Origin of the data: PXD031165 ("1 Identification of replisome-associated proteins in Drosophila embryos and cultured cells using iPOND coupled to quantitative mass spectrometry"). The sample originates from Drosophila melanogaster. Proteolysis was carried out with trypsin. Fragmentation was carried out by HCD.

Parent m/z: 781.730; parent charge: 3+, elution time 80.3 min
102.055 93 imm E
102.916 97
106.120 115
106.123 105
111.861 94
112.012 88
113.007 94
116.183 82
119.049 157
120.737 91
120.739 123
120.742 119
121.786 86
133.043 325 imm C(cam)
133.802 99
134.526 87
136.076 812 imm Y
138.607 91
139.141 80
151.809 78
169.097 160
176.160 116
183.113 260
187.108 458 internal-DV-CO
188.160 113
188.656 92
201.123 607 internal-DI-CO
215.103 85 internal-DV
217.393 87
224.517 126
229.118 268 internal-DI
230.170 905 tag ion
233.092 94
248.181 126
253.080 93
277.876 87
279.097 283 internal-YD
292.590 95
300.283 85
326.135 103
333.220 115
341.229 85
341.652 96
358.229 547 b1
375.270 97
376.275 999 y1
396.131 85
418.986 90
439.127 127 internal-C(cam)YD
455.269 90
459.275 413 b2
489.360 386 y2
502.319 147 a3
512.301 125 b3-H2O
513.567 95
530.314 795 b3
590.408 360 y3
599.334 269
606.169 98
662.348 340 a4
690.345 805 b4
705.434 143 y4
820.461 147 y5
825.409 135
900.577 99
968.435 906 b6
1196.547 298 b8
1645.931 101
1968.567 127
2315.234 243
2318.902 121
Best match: (tmt)-QTAC(cam)YDIDVEVDDTLK(tmt), probability 99%
Mods: a TMT 6/10/11-plex tag on the N-terminus, carbamidomethylation on C4 and a TMT 6/10/11-plex tag on K16
Calculated monoisotopic mass: 2342.1717 Da
Backbone bonds with an ion: 11 of 15
From protein: Brahma-associated protein of 60 kDa (Bap60, Q9VYG2)
Protein positions: 386-401
Measured neutral mass: 2342.168 Da
Order not shown by the fragments: Y5-D6, I7-D8, V9-V11